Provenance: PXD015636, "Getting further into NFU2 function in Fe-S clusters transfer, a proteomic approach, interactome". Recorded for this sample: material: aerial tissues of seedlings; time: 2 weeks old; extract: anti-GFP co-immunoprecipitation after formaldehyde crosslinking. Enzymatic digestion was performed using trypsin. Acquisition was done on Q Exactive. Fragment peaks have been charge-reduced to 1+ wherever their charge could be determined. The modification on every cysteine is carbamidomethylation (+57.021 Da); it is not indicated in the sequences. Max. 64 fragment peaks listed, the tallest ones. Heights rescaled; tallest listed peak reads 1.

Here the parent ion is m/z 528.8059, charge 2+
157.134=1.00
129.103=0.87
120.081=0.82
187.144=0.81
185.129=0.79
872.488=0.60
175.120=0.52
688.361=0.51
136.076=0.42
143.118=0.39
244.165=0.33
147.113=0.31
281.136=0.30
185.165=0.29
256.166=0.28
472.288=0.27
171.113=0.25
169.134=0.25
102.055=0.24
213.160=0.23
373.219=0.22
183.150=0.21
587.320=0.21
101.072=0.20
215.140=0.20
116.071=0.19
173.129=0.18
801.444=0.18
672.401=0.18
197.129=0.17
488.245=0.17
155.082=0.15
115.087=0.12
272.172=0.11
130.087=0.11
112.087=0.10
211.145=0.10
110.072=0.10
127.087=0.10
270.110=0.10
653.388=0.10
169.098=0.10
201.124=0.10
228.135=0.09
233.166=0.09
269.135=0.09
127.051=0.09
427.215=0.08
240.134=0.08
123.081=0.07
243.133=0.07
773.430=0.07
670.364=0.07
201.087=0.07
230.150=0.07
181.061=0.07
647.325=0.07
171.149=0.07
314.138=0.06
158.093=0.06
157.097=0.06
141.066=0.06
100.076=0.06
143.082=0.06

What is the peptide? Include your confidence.
AIALTVDTPR [0.99]

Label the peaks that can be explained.
  112.087 imm. R-17
  157.134 a2
  158.093 y1-17
  175.120 y1
  185.129 b2
  256.166 b3
  272.172 y2
  314.138 internal-DTP
  373.219 y3
  488.245 y4
  587.320 y5
  670.364 y6-18
  688.361 y6
  801.444 y7
  872.488 y8

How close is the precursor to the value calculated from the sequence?
The expected m/z is 528.8060, making the error -0.2 ppm.

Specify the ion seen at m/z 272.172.
The peak at m/z 272.172 comes from y2, that is, the last 2 residues (PR), charge 1+.

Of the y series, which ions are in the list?
y1, y2, y3, y4, y5, y6, y7 and y8.